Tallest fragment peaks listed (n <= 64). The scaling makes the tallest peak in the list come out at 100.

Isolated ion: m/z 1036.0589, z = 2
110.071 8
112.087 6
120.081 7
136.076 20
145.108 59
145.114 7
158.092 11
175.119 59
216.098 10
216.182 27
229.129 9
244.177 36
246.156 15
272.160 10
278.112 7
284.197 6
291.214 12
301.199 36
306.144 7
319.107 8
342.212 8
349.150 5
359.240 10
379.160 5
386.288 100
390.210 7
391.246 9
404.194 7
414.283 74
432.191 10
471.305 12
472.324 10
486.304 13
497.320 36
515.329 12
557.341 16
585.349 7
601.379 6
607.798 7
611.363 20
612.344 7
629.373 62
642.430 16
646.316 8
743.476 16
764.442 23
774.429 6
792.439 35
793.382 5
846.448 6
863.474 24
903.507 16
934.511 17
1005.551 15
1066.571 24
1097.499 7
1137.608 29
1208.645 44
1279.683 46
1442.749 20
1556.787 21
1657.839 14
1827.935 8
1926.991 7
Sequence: (itraq4)-VGLTNYAAAYC(cam)TGLLLAR, 99%
Modified residues: an iTRAQ 4-plex tag on the N-terminus and carbamidomethylation on C11
Molecular formula: C90[13C]3H151N24[15N]O26S
Bond coverage: 16 of 17
Source protein: Large ribosomal subunit protein uL18 (Rpl5, P47962)
Neutral mass: 2070.103 Da
Annotation: 175.119: y1+; 246.156: y2+; 359.240: y3+; 472.324: y4+; 642.430: y6+; 743.476: y7+; 903.507: y8+; 1066.571: y9+; 1137.608: y10+; 1208.645: y11+; 1279.683: y12+; 1442.749: y13+; 1556.787: y14+; 1657.839: y15+; 1827.935: y17+; 244.177: b1+; 301.199: b2+; 414.283: b3+; 515.329: b4+; 629.373: b5+; 792.439: b6+; 863.474: b7+; 934.511: b8+; 1005.551: b9+; 158.092: y1-NH3+; 229.129: y2-NH3+; 342.212: y3-NH3+; 497.320: b4-H2O+; 611.363: b5-H2O+; 612.344: b5-NH3+; 774.429: b6-H2O+; 846.448: b7-NH3+; 216.182: a1+; 386.288: a3+; 601.379: a5+; 764.442: a6+; 216.098: internal TN; 272.160: internal GLT; 278.112: internal NY; 284.197: internal GLL; 306.144: internal YAA; 319.107: internal C(cam)TG; 349.150: internal NYA; 379.160: internal TNY; 432.191: internal C(cam)TGL; 112.087: immonium R-NH3; 136.076: immonium Y; 145.108: tag ion

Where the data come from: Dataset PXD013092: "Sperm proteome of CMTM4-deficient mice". The sample comes from Mus musculus. Experimental condition: material: sperm; itraq mix: Cmtm4 knockout and wild type. Proteins were proteolysed with trypsin. Mass spectrometer used: Q Exactive.